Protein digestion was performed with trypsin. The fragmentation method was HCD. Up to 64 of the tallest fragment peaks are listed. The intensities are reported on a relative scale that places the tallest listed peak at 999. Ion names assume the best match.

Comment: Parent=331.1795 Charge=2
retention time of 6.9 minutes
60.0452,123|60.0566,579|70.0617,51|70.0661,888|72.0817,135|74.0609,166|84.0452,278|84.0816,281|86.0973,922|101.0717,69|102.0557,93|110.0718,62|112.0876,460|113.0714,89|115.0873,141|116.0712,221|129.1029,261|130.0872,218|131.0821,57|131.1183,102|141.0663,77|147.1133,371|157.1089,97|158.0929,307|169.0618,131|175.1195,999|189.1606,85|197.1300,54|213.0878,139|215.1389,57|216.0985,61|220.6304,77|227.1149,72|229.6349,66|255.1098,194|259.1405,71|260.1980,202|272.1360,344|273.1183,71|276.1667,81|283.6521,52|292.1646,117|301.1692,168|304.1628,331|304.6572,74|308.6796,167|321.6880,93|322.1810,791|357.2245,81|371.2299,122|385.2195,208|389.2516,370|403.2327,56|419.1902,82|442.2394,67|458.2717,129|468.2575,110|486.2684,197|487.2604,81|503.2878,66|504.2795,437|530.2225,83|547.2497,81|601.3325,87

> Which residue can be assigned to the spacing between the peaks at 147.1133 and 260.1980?
Between the peaks lies a gap of 113.0847, matching leucine or isoleucine (L/I), for which the residue mass is 113.0841.

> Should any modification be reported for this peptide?
Negative.

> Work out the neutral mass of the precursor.
Take the m/z, subtract 1.00728, multiply what remains by 2, and you get 660.344 Da.

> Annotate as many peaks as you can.
60.0452	immonium S
84.0452	immonium E-H2O
84.0816	immonium K-NH3
86.0973	immonium L/I
102.0557	immonium E
129.1029	y(1)-H2O
130.0872	y(1)-NH3
131.0821	a(2)
141.0663	b(2)-H2O
147.1133	y(1)
216.0985	b(3)
255.1098	b(4)-H2O
260.1980	y(2)
273.1183	b(4)
371.2299	y(3)-H2O
503.2878	y(5)

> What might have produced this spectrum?
  ASGGEIK: fairly high, 90%

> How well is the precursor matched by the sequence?
The m/z should be 331.1794 in theory, so the error is +0.3 ppm.